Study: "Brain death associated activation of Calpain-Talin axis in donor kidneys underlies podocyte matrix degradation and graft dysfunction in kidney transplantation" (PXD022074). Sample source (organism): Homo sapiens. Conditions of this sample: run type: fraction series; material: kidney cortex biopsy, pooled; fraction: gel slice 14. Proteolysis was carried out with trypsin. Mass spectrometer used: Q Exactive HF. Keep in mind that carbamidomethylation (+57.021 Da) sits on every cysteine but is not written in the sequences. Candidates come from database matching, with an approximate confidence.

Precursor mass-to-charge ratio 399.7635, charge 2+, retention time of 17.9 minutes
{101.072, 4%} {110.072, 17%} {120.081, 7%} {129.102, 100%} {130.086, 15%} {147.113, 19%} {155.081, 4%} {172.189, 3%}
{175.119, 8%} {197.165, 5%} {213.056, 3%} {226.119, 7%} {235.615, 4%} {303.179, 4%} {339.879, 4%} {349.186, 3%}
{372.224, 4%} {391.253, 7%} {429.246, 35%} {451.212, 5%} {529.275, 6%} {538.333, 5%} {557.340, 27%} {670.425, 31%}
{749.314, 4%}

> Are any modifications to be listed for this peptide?
The answer is no.

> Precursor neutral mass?
797.512 Da, which is the difference m/z − 1.00728 multiplied by 2.

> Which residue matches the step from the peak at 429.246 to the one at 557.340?
The gap is 128.094, which matches lysine (K), residue mass 128.095.

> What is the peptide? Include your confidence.
KLKGPQK, high, 99%

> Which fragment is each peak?
- y1, 147.113
- y3, 372.224
- y4, 429.246
- y5, 557.340
- y6, 670.425
- y1-H2O, 129.102
- y1-NH3, 130.086
- parent-NH3(2+), 391.253
- int GP, 155.081
- int PQ, 226.119
- Q immonium, 101.072

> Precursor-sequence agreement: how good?
Calculated m/z 399.7634 implies an error of +0.2 ppm.

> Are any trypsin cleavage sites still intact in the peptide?
Cleavage was missed after K1 and K3, for a total of 2.

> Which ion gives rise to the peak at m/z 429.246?
It is y4 at m/z 429.246: the last 4 residues (GPQK), charge 1+.